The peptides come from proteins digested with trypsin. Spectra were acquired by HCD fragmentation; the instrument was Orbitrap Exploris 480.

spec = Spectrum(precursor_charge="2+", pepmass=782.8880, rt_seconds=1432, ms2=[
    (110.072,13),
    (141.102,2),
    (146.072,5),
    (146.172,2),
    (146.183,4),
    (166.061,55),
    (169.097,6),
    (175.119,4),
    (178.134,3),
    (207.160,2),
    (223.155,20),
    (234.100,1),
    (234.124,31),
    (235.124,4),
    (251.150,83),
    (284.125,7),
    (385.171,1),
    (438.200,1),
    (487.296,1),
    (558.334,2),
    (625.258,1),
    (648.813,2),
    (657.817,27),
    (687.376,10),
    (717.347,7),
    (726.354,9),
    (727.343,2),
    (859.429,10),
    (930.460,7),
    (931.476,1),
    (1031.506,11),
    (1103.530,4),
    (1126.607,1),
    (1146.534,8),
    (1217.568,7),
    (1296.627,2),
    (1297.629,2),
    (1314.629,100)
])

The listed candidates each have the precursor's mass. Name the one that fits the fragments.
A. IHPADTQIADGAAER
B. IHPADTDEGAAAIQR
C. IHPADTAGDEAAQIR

Choose C, IHPADTAGDEAAQIR. Count the b and y ions that match: 9 for A, 11 for B and 13 for C.

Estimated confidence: almost certain, 99%
Marked peaks: imm H = 110.072 | PA-CO internal = 141.102 | PA internal = 169.097 | y1 = 175.119 | a2 = 223.155 | b2 = 251.150 | PAD internal = 284.125 | PADT internal = 385.171 | y4 = 487.296 | y5 = 558.334 | y13-H2O++ = 648.813 | y13++ = 657.817 | y6 = 687.376 | y14-H2O++ = 717.347 | y14++ = 726.354 | y8 = 859.429 | y9 = 930.460 | y10 = 1031.506 | y11 = 1146.534 | y12 = 1217.568 | y13-H2O = 1296.627 | y13-H2O M+1 = 1297.629 | y13 = 1314.629